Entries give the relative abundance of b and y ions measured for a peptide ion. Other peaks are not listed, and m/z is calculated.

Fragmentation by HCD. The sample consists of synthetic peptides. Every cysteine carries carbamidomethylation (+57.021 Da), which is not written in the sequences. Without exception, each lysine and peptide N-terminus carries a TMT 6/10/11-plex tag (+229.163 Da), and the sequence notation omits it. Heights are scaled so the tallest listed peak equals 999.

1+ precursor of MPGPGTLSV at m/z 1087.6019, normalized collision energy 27
1. 361.211 <190> = b1
2. 458.263 <30> = b2
3. 515.285 <70> = b3
4. 573.324 <80> = y6
5. 630.346 <20> = y7
6. 669.359 <20> = b5
7. 727.398 <999> = y8
8. 770.407 <60> = b6
9. 883.491 <100> = b7
10. 970.523 <60> = b8

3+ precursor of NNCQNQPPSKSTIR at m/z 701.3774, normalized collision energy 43
1. 175.119 <999> = y1
2. 288.203 <182> = y2
3. 344.213 <490> = b1
4. 389.251 <73> = y3
5. 458.256 <745> = b2
6. 476.283 <164> = y4
7. 509.316 <91> = y7(2+)
8. 557.843 <763> = y8(2+)
9. 618.287 <545> = b3
10. 746.345 <527> = b4
11. 857.441 <91> = b11(2+)
12. 860.388 <599> = b5
13. 964.507 <200> = b13(2+)
14. 988.447 <400> = b6
15. 1017.625 <418> = y7
16. 1114.678 <818> = y8

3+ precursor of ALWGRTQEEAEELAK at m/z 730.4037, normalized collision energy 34
1. 301.207 <559> = b1
2. 376.276 <899> = y1
3. 407.250 <170> = b5(2+)
4. 414.291 <370> = b2
5. 447.313 <959> = y2
6. 457.774 <60> = b6(2+)
7. 521.803 <120> = b7(2+)
8. 560.397 <669> = y3
9. 586.325 <430> = b8(2+)
10. 600.371 <250> = b3
11. 650.846 <549> = b9(2+)
12. 657.392 <140> = b4
13. 686.365 <200> = b10(2+)
14. 689.440 <519> = y4
15. 750.886 <589> = b11(2+)
16. 795.420 <150> = y12(2+)
17. 815.407 <999> = b12(2+)
18. 818.482 <330> = y5
19. 871.949 <320> = b13(2+)
20. 888.460 <330> = y13(2+)
21. 889.519 <360> = y6
22. 907.468 <250> = b14(2+)
23. 945.002 <390> = y14(2+)
24. 1018.562 <639> = y7

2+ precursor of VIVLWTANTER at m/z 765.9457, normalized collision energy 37
1. 175.119 <539> = y1
2. 304.162 <70> = y2
3. 329.239 <999> = b1
4. 405.209 <60> = y3
5. 442.323 <709> = b2
6. 519.252 <50> = y4
7. 541.391 <649> = b3
8. 590.289 <90> = y5
9. 654.475 <589> = b4
10. 691.337 <150> = y6
11. 840.555 <150> = b5
12. 877.416 <280> = y7
13. 941.602 <90> = b6
14. 990.500 <300> = y8
15. 1012.639 <40> = b7
16. 1089.569 <320> = y9
17. 1126.682 <30> = b8
18. 1202.653 <450> = y10
19. 1227.730 <10> = b9
20. 1356.772 <50> = b10

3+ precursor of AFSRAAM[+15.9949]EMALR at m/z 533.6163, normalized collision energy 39
1. 175.119 <999> = y1
2. 288.203 <80> = y2
3. 301.207 <150> = b1
4. 346.208 <320> = b4(2+)
5. 359.240 <220> = y3
6. 381.727 <50> = b5(2+)
7. 417.245 <110> = b6(2+)
8. 448.276 <240> = b2
9. 490.281 <180> = y4
10. 535.308 <140> = b3
11. 555.284 <100> = b8(2+)
12. 619.323 <140> = y5
13. 620.804 <170> = b9(2+)
14. 656.323 <130> = b10(2+)
15. 712.865 <30> = b11(2+)
16. 766.359 <40> = y6
17. 837.396 <20> = y7
18. 908.433 <40> = y8

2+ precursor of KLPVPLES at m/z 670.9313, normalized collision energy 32
1. 235.092 <40> = y2
2. 348.177 <20> = y3
3. 445.229 <350> = y4
4. 448.820 <999> = b4(2+)
5. 497.347 <70> = b5(2+)
6. 553.889 <420> = b6(2+)
7. 587.428 <90> = b1
8. 618.410 <639> = b7(2+)
9. 641.350 <40> = y6
10. 700.512 <140> = b2
11. 754.435 <20> = y7
12. 797.565 <20> = b3
13. 896.633 <360> = b4
14. 1106.770 <20> = b6

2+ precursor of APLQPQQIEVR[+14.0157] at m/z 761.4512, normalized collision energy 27
1. 189.135 <220> = y1
2. 288.203 <440> = y2
3. 301.207 <999> = b1
4. 417.246 <40> = y3
5. 511.344 <100> = b3
6. 611.351 <210> = y10(2+)
7. 639.403 <400> = b4
8. 864.514 <40> = b6
9. 883.500 <330> = y7
10. 992.573 <50> = b7
11. 1011.558 <40> = y8
12. 1105.657 <30> = b8
13. 1124.642 <30> = y9
14. 1221.695 <480> = y10
15. 1234.699 <160> = b9
16. 1333.768 <50> = b10

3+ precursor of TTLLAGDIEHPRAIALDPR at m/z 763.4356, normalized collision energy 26
1. 175.119 <110> = y1
2. 272.172 <999> = y2
3. 331.218 <30> = b1
4. 432.266 <30> = b2
5. 545.350 <50> = b3
6. 658.434 <50> = b4
7. 729.471 <30> = b5
8. 767.433 <10> = b12(2+)
9. 895.012 <10> = b15(2+)
10. 901.519 <70> = b7
11. 951.554 <20> = b16(2+)
12. 1008.595 <20> = y9
13. 1009.068 <579> = b17(2+)
14. 1143.646 <40> = b9
15. 1280.705 <20> = b10

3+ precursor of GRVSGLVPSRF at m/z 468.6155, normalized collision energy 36
1. 166.086 <110> = y1
2. 222.150 <190> = b2(2+)
3. 253.640 <100> = y4(2+)
4. 271.684 <10> = b3(2+)
5. 287.192 <20> = b1
6. 315.200 <30> = b4(2+)
7. 322.187 <30> = y2
8. 343.711 <100> = b5(2+)
9. 400.253 <400> = b6(2+)
10. 409.219 <70> = y3
11. 449.787 <679> = b7(2+)
12. 498.314 <100> = b8(2+)
13. 506.272 <999> = y4
14. 541.830 <220> = b9(2+)
15. 605.341 <220> = y5
16. 629.393 <30> = b4
17. 686.415 <40> = b5
18. 718.425 <70> = y6
19. 775.446 <120> = y7
20. 799.499 <190> = b6
21. 862.478 <130> = y8
22. 898.567 <130> = b7
23. 961.547 <60> = y9

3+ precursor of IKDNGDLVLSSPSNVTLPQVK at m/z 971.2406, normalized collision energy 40
1. 343.254 <40> = b1
2. 376.276 <230> = y1
3. 408.273 <150> = b3(2+)
4. 465.295 <20> = b4(2+)
5. 475.344 <170> = y2
6. 493.805 <10> = b5(2+)
7. 551.319 <999> = b6(2+)
8. 603.403 <60> = y3
9. 607.861 <420> = b7(2+)
10. 657.395 <280> = b8(2+)
11. 700.456 <569> = y4
12. 713.937 <80> = b9(2+)
13. 757.453 <30> = b10(2+)
14. 813.540 <60> = y5
15. 815.539 <60> = b3
16. 914.587 <50> = y6
17. 929.582 <20> = b4
18. 986.604 <10> = b5
19. 1013.656 <10> = y7
20. 1101.630 <170> = b6
21. 1214.731 <70> = y9
22. 1313.783 <50> = b8
23. 1426.867 <20> = b9

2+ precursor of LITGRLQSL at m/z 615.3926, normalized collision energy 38
1. 132.102 <190> = y1
2. 219.134 <320> = y2
3. 343.254 <999> = b1
4. 347.193 <80> = y3
5. 385.758 <509> = b5(2+)
6. 442.300 <70> = b6(2+)
7. 456.338 <589> = b2
8. 460.277 <20> = y4
9. 506.329 <250> = b7(2+)
10. 549.845 <180> = b8(2+)
11. 557.386 <270> = b3
12. 614.407 <160> = b4
13. 673.399 <120> = y6
14. 770.509 <20> = b5
15. 774.447 <370> = y7
16. 883.593 <20> = b6
17. 887.531 <480> = y8